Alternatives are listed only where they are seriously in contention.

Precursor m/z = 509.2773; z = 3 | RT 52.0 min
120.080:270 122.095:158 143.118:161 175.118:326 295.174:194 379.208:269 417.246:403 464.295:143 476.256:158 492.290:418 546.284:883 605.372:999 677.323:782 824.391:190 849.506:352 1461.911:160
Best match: AVAHLLPFMEIER
Chance of being right: 99%
Also possible: none found
Modifications: none
Elemental formula: C70H112N18O18S
Monoisotopic mass: 1524.8123 Da
Precursor error: -1.4 ppm
Bond coverage: 8 of 12
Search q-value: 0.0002
Taxon: Caenorhabditis elegans
Measured neutral mass: 1524.810 Da
Residues the ladder does not order: A1-H4, I11-E12
Annotation: 175.118 [y1] | 417.246 [y3] | 546.284 [y4] | 677.323 [y5] | 824.391 [y6] | 379.208 [b4] | 492.290 [b5] | 605.372 [b6] | 143.118 [a2] | 464.295 [a5] | 120.080 [immonium F]

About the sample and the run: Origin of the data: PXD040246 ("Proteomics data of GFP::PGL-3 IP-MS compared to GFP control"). The sample comes from Caenorhabditis elegans. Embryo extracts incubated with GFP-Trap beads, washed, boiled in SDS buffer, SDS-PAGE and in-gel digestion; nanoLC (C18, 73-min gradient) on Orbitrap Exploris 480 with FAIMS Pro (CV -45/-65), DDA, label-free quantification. Recorded for this sample: material: embryos; treatment: heat stress (26 °C); extract: GFP-Trap immunoprecipitation. Digestion was done with trypsin. Measured on Orbitrap Exploris 480 (HCD).